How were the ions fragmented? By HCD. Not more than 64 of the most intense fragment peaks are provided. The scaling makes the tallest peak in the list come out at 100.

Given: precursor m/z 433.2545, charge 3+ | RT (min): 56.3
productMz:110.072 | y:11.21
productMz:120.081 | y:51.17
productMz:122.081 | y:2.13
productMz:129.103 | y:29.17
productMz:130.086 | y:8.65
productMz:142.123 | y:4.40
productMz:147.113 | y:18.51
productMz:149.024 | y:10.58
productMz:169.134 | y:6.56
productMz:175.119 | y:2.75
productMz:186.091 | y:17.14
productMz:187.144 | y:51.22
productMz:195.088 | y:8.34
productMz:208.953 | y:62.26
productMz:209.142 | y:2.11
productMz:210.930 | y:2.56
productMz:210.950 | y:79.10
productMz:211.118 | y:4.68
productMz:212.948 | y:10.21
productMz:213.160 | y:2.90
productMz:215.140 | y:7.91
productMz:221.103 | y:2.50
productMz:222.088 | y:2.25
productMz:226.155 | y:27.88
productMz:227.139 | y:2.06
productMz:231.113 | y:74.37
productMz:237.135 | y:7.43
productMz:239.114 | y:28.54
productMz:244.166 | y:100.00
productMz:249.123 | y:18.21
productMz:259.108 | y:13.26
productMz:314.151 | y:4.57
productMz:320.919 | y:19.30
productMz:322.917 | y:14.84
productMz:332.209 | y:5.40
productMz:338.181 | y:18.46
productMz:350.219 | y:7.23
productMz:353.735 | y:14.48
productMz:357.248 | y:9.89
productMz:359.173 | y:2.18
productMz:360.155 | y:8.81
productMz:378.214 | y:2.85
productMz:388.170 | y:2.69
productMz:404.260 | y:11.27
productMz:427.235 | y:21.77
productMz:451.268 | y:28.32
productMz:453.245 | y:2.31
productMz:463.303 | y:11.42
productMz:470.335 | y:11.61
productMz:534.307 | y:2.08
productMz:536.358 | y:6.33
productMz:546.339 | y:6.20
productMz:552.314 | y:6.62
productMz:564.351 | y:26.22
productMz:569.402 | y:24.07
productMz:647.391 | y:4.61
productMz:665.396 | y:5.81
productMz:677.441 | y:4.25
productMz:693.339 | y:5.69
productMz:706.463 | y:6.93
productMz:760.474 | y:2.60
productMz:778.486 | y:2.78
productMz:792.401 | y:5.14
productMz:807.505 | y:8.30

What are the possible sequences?
EFTITHVLIPK
Conf.: firm

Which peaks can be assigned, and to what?
| m/z | ion |
|---|---|
| 244.166 | y2 |
| 120.081 | immonium F |
| 129.103 | y1-18 |
| 451.268 | internal-ITHV |
| 226.155 | y2-18 |
| 569.402 | y5 |
| 147.113 | y1 |
| 338.181 | internal-THV |
| 249.123 | a2 |
| 353.735 | y6^2+ |
| 259.108 | b2-18 |
| 470.335 | y4 |
| 463.303 | internal-HVLI |
| 404.260 | y7^2+ |
| 110.072 | immonium H |
| 357.248 | y3 |
| 360.155 | b3-18 |
| 130.086 | y1-17 |
| 807.505 | y7 |
| 350.219 | internal-HVL |
| 706.463 | y6 |
| 453.245 | internal-TITH |
| 227.139 | y2-17 |

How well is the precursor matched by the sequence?
Since the calculated m/z is 433.2553, the error works out to -1.9 ppm.